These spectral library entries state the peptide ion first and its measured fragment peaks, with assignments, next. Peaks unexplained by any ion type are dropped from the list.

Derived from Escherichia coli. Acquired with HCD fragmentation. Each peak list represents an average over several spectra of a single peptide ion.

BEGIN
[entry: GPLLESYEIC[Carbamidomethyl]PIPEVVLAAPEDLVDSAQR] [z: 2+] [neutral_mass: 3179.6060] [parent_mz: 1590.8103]
"m/z (Th)","height","ion"
"223.107","7","internal-SY-28"
"227.102","20","internal-PE"
"240.171","7","a3"
"251.101","6","internal-SY"
"268.165","26","b3"
"286.151","6","y2-17"
"293.113","10","internal-YE"
"303.176","7","y2"
"324.227","7","internal-PLL"
"326.171","21","internal-PEV"
"342.130","15","internal-PED"
"353.254","11","a4"
"381.250","10","b4"
"425.235","9","internal-PEVV"
"453.271","14","internal-PLLE"
"455.217","9","internal-PEDL"
"461.246","100","y4"
"482.301","6","a5"
"492.282","8","b5-18"
"509.185","5","internal-ESYE"
"510.289","14","b5"
"559.245","5","y5-17"
"576.274","15","y5"
"609.362","6","internal-PEVVLA"
"675.343","6","y6"
"760.390","7","b7"
"788.426","55","y7"
"871.419","10","b8-18"
"889.432","12","b8"
"903.452","15","y8"
"1002.516","9","b9"
"1129.548","74","y10"
"1162.548","6","b10"
"1200.585","35","y11"
"1271.622","28","y12"
"1384.707","24","y13"
"1483.777","18","y14"
"1582.842","13","y15"
"1808.937","81","y17"
"2019.087","50","y19"
"2162.097","8","y20-17"
"2179.111","29","y20"
"2292.196","8","y21"
END
Reliability: 99%

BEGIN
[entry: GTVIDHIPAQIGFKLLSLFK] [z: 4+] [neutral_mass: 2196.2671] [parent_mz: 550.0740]
"m/z (Th)","height","ion"
"159.077","23","b2"
"169.097","7","internal-PA"
"185.165","15","internal-VI-28"
"200.103","3","internal-AQ"
"213.160","4","internal-VI"
"223.155","13","internal-HI-28"
"225.098","6","internal-DH-28"
"240.134","19","b3-18"
"251.150","11","internal-HI"
"253.093","34","internal-DH"
"276.171","6","y2-18"
"294.181","24","y2"
"297.156","32","internal-PAQ"
"303.155","7","b6-18^2"
"407.266","4","y3"
"424.784","3","y7^2"
"465.246","22","internal-VIDH"
"479.261","14","internal-IDHI"
"487.966","10","y13^3"
"494.297","15","y4"
"502.338","5","internal-FKLL"
"526.829","9","y9^2"
"571.348","11","y15^3"
"583.372","9","y10^2"
"595.321","4","a6"
"605.304","15","b6-18"
"607.383","13","y5"
"609.690","11","y16^3"
"614.331","6","internal-PAQIGF"
"623.314","9","b6"
"638.396","6","y11-18^2"
"638.890","12","y11-17^2"
"680.407","18","y18^3"
"682.919","13","y12^2"
"720.466","21","y6"
"722.935","7","y13-17^2"
"731.445","100","y13^2"
"736.401","4","b7"
"787.987","16","y14^2"
"848.562","12","y7"
"856.516","4","y15^2"
"914.031","4","y16^2"
"995.628","9","y8"
"1052.650","37","y9"
"1165.734","15","y10"
"1461.883","13","y13"
END
Reliability: 99%

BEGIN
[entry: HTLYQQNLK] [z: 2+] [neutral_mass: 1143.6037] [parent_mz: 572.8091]
"m/z (Th)","height","ion"
"84.045","42","immonium Q-17"
"84.081","14","immonium K-17"
"86.097","37","immonium L/I"
"87.056","5","immonium N"
"101.071","12","immonium Q"
"110.072","100","immonium H"
"129.102","17","y1-18"
"130.086","10","y1-17"
"136.076","9","immonium Y"
"147.113","15","y1"
"211.119","5","a2"
"239.114","24","b2"
"260.197","6","y2"
"374.239","5","y3"
"515.261","4","b4"
"563.803","6","precursor-18^2"
"643.314","5","b5"
"793.419","6","y6"
"906.504","8","y7"
"1007.550","5","y8"
END
Reliability: 99%

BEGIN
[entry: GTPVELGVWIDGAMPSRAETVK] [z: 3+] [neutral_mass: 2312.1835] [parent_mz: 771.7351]
"m/z (Th)","height","ion"
"159.078","16","b2"
"159.092","47","immonium W"
"238.119","19","b3-18"
"326.171","100","internal-PVE"
"343.175","16","internal-GVW"
"347.229","25","y3"
"415.197","15","internal-WID"
"439.255","25","internal-PVEL"
"496.279","21","internal-PVELG"
"780.893","31","y14^2"
"858.938","33","y16^2"
"887.494","67","y8"
"915.487","24","y17^2"
"980.010","26","y18^2"
"980.521","52","y18^2 13C"
"1018.539","26","y9"
"1146.588","61","y11"
"1261.621","41","y12"
"1374.696","18","y13"
END
Reliability: 99%